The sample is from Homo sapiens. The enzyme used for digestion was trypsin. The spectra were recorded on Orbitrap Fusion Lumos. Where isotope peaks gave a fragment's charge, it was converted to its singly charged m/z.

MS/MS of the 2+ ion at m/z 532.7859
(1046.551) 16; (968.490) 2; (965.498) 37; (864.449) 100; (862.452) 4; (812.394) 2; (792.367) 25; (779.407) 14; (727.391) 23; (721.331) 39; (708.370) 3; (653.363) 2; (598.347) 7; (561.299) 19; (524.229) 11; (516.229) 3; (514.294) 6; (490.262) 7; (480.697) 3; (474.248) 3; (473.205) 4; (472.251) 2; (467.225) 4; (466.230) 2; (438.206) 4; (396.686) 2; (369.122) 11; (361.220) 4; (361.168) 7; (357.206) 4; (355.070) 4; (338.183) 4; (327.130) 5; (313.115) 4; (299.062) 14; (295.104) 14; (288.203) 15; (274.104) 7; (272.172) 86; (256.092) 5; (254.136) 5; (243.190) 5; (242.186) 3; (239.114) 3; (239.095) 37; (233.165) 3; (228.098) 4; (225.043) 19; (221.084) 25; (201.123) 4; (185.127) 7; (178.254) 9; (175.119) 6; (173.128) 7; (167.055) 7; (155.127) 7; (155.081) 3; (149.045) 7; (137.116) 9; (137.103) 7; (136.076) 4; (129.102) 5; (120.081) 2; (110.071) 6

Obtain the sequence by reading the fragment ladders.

The precursor at m/z 532.7859 with charge 2+ has a neutral mass of 1063.557 Da.

y-ion ladder, read starting at the C-terminus, from H2O plus a proton (19.018):
y1 155.127: +136.109 = K(+8.01)
y3 357.206: +202.079 = possibly A + M, or C + V, or T + T (order not shown)
y5 598.347: +241.141 = possibly L/I + Q (order not shown)
y6 727.391: +129.044 = E
y7 864.449: +137.058 = H
y8 965.498: +101.049 = T
What is left from the last y ion to MH+: 99.07 = V

Starting from a proton (1.007), the b series reads from the N-terminus:
b2 201.123: +200.116 = possibly L/I + S, or T + V (order not shown)
b3 338.183: +137.060 = H
b4 467.225: +129.042 = E
b6 708.370: +241.145 = possibly L/I + Q (order not shown)
b7 779.407: +71.037 = A
Subtracting water and the last b ion from MH+: 267.15 = a stretch that the mass alone does not identify

Given the precursor mass, the b ion at 779.407 and the y ion at 155.127 break bonds that are 131.04 apart: M

What the steps support is VTHE[241.145 Da]AMK[+8.0142]; they leave the rest open.

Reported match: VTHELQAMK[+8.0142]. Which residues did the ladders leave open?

LQ weighs 241.143, for the gap of 241.145.
The peptide's calculated mass is 1063.558 Da.

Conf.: very high, 99%
Explained peaks: 110.071 = imm. H, 137.116 = y1-H2O, 155.127 = y1, 173.128 = a2, 201.123 = b2, 338.183 = b3, 357.206 = y3, 467.225 = b4, 474.248 = y8-H2O^2, 598.347 = y5, 708.370 = b6, 727.391 = y6, 779.407 = b7, 864.449 = y7, 965.498 = y8